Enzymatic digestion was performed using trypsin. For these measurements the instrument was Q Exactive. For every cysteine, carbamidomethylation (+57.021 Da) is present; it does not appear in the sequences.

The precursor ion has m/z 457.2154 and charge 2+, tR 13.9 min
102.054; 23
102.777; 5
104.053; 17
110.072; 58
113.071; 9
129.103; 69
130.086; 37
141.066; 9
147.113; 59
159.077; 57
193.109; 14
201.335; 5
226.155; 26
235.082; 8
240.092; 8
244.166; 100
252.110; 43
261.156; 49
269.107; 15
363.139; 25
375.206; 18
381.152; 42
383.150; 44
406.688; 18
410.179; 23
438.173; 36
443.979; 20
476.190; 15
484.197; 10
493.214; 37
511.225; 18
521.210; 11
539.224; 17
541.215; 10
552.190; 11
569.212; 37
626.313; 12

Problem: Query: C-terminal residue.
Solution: Lysine, symbol K.

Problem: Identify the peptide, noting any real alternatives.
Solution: TGENHMPK 99%

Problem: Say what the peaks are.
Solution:
imm. E 102.054
imm. M 104.053
imm. H 110.072
y1-H2O 129.103
y1-NH3 130.086
b2-H2O 141.066
y1 147.113
b2 159.077
y2-H2O 226.155
y2 244.166
int(NH) 252.110
int(HM) 269.107
int(ENH-H2O) 363.139
y3 375.206
int(ENH) 381.152
int(NHM) 383.150
y7 2+ 406.688
int(GENH) 438.173
a5 511.225
b5-H2O 521.210
b5 539.224
y5 626.313

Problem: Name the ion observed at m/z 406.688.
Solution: m/z 406.688 is labelled y7 2+, which refers to the last 7 residues (GENHMPK), charge 2+.

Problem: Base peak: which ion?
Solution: The peak at m/z 244.166 is the ion y2, which here means the last 2 residues (PK), charge 1+.